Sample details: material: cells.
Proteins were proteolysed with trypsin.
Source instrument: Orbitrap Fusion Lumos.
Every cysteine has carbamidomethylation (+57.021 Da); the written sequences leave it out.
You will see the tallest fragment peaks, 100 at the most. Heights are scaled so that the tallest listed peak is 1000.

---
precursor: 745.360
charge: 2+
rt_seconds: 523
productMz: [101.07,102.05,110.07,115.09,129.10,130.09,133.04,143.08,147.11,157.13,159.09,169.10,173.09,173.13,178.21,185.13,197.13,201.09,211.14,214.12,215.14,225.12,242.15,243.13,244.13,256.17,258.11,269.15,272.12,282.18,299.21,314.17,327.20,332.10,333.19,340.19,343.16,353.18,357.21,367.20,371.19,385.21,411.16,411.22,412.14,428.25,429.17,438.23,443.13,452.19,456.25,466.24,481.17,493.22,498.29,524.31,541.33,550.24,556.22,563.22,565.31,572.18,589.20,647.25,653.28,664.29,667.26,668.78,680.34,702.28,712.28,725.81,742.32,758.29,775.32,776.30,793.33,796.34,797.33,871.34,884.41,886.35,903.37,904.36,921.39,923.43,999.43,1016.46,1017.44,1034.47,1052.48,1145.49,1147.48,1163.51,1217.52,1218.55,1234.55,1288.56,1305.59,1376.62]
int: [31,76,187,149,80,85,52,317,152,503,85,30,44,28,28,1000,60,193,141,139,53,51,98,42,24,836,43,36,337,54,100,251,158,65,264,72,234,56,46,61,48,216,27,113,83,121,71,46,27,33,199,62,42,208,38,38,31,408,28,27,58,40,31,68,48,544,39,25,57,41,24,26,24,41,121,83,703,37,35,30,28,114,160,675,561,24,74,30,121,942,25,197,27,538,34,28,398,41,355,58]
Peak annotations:
- 101.07: immonium Q
- 102.05: immonium E
- 115.09: AA-CO internal
- 129.10: y1-H2O
- 130.09: y1-NH3
- 133.04: immonium C(cam)
- 143.08: AA internal
- 147.11: y1
- 157.13: a2
- 159.09: immonium W
- 173.09: AE-CO internal
- 185.13: b2
- 201.09: AE internal
- 214.12: AAA internal
- 215.14: EL-CO internal
- 225.12: EL-H2O internal
- 242.15: LQ internal
- 243.13: EL internal
- 256.17: b3
- 258.11: QE internal
- 272.12: AAE internal
- 299.21: a4
- 314.17: AEL internal
- 327.20: b4
- 332.10: NGC internal
- 333.19: y2
- 343.16: AAAE internal
- 353.18: ELQ-H2O internal
- 371.19: ELQ internal
- 385.21: AAEL internal
- 428.25: a5
- 429.17: QENG internal
- 438.23: b5-H2O
- 452.19: y7-H2O²⁺
- 456.25: b5
- 493.22: y3
- 550.24: y4
- 647.25: y5-NH3
- 664.29: y5
- 775.32: y6-H2O
- 776.30: y6-NH3
- 793.33: y6
- 903.37: y7-H2O
- 904.36: y7-NH3
- 921.39: y7
- 1016.46: y8-H2O
- 1017.44: y8-NH3
- 1034.47: y8
- 1145.49: y9-H2O
- 1163.51: y9
- 1217.52: y10-NH3
- 1234.55: y10
- 1288.56: y11-NH3
- 1305.59: y11
- 1376.62: y12
Top candidate: LAAAELQENGCWK
Confidence: secure, 99%
PTMs: only the fixed ones | Cleavages seen: 12 of 12 | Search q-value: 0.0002 | Measured neutral mass: 1488.705 Da